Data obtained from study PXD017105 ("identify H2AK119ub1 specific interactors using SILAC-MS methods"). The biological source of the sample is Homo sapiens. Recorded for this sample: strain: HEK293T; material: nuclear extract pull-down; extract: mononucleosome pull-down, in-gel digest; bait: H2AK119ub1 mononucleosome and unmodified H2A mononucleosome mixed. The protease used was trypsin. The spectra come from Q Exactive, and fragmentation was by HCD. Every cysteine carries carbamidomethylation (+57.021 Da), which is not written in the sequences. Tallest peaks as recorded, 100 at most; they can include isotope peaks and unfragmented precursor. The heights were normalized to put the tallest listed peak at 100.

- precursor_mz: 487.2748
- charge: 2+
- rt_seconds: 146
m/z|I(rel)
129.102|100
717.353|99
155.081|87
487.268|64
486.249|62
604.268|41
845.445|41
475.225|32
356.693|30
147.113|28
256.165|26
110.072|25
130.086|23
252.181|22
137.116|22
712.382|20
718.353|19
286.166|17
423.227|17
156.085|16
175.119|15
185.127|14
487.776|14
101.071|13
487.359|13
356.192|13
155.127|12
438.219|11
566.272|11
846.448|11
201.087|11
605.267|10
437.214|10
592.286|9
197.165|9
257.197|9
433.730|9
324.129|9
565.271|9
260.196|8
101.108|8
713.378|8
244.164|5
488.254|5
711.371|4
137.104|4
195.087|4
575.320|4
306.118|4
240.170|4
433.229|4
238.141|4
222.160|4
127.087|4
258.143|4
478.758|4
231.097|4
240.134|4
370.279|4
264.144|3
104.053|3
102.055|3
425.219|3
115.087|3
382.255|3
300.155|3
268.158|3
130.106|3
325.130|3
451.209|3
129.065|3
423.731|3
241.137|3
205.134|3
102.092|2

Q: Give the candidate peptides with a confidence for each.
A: KKLEGGGER, very strong, 99%

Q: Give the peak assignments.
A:
101.108,a1
102.055,Imm-E
175.119,y1
240.170,b2-NH3
257.197,b2
300.155,LEG internal
370.279,b3
423.227,y8++
423.731,y8++ isotope
475.225,y5
478.758,parent-NH3++
604.268,y6
605.267,y6 isotope
717.353,y7
718.353,y7 isotope
845.445,y8
846.448,y8 isotope

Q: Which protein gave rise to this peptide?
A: Histone H1.10 (H1-10, Q92522), residues 119 to 127.

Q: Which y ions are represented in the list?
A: y1, y5, y6, y7 and y8.

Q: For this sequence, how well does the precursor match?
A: The m/z calculates to 487.2749, so the error is -0.2 ppm.

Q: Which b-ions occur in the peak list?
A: b2 and b3.